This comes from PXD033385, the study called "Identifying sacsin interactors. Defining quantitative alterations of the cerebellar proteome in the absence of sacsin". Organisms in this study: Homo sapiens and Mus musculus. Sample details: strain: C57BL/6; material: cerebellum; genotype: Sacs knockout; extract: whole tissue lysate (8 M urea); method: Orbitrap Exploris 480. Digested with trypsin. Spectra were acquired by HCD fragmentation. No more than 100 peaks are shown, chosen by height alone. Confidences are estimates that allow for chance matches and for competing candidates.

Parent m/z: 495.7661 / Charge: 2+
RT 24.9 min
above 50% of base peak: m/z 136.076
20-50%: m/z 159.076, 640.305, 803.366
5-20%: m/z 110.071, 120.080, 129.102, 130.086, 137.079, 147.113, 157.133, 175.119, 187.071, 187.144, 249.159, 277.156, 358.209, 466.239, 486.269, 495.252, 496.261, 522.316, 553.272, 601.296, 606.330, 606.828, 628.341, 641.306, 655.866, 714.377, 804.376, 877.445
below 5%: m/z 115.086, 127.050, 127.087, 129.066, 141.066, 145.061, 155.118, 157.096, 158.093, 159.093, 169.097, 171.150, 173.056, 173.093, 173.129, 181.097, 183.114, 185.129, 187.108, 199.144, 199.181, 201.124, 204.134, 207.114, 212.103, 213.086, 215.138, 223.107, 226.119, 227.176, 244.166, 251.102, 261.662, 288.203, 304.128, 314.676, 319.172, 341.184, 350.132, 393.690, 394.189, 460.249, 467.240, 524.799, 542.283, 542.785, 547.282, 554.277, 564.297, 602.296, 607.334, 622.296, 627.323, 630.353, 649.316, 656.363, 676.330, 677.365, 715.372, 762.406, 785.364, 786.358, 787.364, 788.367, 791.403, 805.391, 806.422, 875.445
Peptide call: IYLDGAPNK (prob. 99%)
Modified residues: none
Monoisotopic mass: 989.5182 Da
Error: -0.6 ppm
Explained intensity: 33%
Backbone bonds with an ion: 6 of 8
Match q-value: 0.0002
Neutral mass: 989.518 Da
What each peak is: 129.10 y1-H2O, 130.09 y1-NH3, 136.08 immonium Y, 137.08 immonium Y isotope, 147.11 y1, 226.12 internal-GAP, 249.16 a2, 277.16 b2, 341.18 y3-NH3, 358.21 y3, 486.27 y5, 601.30 y6, 602.30 y6 isotope, 714.38 y7, 877.45 y8
Probable co-eluting peptide: DAYSSFGSR (2+, m/z 495.22): 175.12 y1, 187.07 b2, 319.17 y3, 466.24 y4, 553.27 y5, 640.31 y6, 803.37 y7